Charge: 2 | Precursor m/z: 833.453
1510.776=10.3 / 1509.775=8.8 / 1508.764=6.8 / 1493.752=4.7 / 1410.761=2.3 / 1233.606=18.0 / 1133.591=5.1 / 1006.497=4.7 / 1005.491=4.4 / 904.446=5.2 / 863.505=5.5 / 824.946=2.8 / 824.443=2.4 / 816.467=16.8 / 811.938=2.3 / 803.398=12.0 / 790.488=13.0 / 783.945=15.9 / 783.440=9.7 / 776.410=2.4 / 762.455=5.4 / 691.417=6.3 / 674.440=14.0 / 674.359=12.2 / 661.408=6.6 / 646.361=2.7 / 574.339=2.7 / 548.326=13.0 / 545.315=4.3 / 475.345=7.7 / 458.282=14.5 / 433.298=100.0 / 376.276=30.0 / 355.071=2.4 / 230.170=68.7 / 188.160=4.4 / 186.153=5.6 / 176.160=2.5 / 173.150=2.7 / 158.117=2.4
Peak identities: 376.28 y1 | 433.30 y2 | 548.33 y3 | 661.41 y4 | 762.46 y5 | 863.51 y6 | 458.28 b1 | 545.32 b2 | 674.36 b3 | 803.40 b4 | 904.45 b5 | 1005.49 b6 | 1233.61 b8 | 646.36 a3 | 824.44 p-H2O++ | 824.95 p-NH3++ | 230.17 tag ion | 1006.50 b6 iso1
Sequence: (+229.16)-K(+100.02)SEETTIDGK(+229.16) (prob. 90%)
Modified residues: a TMT 6/10/11-plex tag on the N-terminus, succinylation on K1 and a TMT 6/10/11-plex tag on K10; Monoisotopic mass: 1664.8874 Da; Bond coverage: 9 of 9; From protein: Triadin (Trdn, E9Q9K5); Organism: Mus musculus; Order taken from the database: none

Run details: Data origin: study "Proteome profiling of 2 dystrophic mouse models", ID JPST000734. The specimen is from Mus musculus. Conditions of this sample: strain: C57BL/6 background; material: tibialis anterior muscle; health: mixed: healthy and Duchenne muscular dystrophy models; time: 80 weeks of age; multiplexed genotypes: wild type, mdx, mdx52 (3 mice each); fraction: IEF fraction 17. Cleaved with trypsin. Fragmentation: HCD; instrument: Q Exactive.